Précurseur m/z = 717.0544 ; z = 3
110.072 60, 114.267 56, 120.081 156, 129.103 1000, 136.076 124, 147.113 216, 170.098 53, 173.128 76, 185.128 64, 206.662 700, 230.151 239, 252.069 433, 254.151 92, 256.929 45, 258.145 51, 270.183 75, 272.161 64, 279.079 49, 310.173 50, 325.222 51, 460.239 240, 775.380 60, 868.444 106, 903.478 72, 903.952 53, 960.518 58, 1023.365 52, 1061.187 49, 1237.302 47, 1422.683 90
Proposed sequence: TKLASLLEENFKDLSPSEK, probability 90%
Modified residues: none; Monoisotopic mass: 2148.1314 Da; Precursor error: +4.6 ppm; Explained intensity: 57%; Cleavages seen: 8 of 18; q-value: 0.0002; Protein: Uncharacterized protein (PFDSM3638_02810, A0A5C0XNQ3); Residues: 106-124; Neutral mass: 2148.141 Da
Ion assignments: 120.081 (immonium F) | 129.103 (y1-H2O) | 147.113 (y1) | 230.151 (b2) | 254.151 (internal LAS-H2O) | 258.145 (y2-H2O) | 272.161 (internal LAS) | 325.222 (b3-H2O) | 460.239 (y4) | 775.380 (y7) | 868.444 (y15^2) | 903.478 (y8) | 903.952 (y16^2) | 960.518 (y17^2) | 1422.683 (y12)

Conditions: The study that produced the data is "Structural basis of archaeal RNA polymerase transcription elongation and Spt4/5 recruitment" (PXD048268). Source organism: Pyrococcus furiosus. The sample: material: His-tag affinity eluate from cell lysate; genotype: His-tagged rpoD (RNA polymerase subunit D); treatment: pulldown bait: His-tagged RNA polymerase; time: 12 hours growth; medium: half-strength SME with yeast extract, peptone, pyruvate; setting: 95 °C, anaerobic. Protease used: trypsin. The spectra were recorded on Q Exactive HF.